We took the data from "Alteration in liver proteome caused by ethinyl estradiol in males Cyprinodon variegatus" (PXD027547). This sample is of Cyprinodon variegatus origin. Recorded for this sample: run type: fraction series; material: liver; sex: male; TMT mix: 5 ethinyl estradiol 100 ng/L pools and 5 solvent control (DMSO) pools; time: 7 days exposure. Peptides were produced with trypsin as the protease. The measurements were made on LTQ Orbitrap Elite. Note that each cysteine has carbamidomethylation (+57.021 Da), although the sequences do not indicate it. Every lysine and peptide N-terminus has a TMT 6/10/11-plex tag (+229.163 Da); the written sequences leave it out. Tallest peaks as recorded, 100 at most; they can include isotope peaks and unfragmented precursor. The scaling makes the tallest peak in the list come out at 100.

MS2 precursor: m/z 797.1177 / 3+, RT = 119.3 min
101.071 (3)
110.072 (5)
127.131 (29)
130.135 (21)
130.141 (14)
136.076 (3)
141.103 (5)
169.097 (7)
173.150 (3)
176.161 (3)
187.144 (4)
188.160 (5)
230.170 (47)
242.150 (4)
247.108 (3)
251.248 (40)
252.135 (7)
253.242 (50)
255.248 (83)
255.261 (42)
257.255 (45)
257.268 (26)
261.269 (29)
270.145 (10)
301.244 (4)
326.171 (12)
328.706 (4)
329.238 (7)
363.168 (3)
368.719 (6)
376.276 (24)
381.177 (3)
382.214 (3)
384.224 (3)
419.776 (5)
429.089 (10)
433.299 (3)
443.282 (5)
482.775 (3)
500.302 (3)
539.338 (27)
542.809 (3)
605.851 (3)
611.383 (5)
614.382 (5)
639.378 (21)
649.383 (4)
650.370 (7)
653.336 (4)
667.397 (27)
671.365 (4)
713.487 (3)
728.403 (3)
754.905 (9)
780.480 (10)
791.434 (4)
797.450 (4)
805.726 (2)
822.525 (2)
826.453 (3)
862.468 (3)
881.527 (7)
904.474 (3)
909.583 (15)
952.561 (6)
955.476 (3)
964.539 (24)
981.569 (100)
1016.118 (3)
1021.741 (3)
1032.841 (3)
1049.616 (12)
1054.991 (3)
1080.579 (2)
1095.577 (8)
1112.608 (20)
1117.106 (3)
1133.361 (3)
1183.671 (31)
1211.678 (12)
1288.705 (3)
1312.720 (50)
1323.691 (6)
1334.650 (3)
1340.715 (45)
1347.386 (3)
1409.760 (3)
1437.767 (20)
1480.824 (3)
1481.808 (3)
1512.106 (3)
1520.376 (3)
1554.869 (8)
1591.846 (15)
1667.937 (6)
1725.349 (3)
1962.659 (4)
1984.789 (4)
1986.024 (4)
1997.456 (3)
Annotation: 376.276 [y1]; 539.338 [y2]; 667.397 [y3]; 780.480 [y4]; 881.527 [y5]; 952.561 [y6]; 1049.616 [y7]; 329.238 [b1]; 443.282 [b2]; 500.302 [b3]; 328.706 [b4^2]; 981.569 [b7]; 1112.608 [b8]; 1211.678 [b9]; 1340.715 [b10]; 1437.767 [b11]; 754.905 [b12^2]; 649.383 [y3-H2O]; 650.370 [y3-NH3]; 368.719 [b5-NH3^2]; 964.539 [b7-NH3]; 482.775 [b7-NH3^2]; 1095.577 [b8-NH3]; 1323.691 [b10-NH3]; 1591.846 [b13-H2O]; 301.244 [a1]; 1312.720 [a10]; 791.434 [p-NH3^3]; 252.135 [int PAT-H2O]; 270.145 [int PAT]; 326.171 [int PLD]; 101.071 [immonium Q]; 136.076 [immonium Y]; 230.170 [tag ion]; 127.131 [reporter ion]; 130.135 [reporter ion]; 130.141 [reporter ion]
Sequences that fit:
1. VNGRPLDMVEPATLQYK 0.99
Modifications: only the fixed ones
Monoisotopic mass: 2388.3241 Da
Matched intensity: 52%
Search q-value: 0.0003
From protein: Small ribosomal subunit protein uS9 (A0A3Q2EBC2)
Position in protein: 34-50
Taxon: Cyprinodon variegatus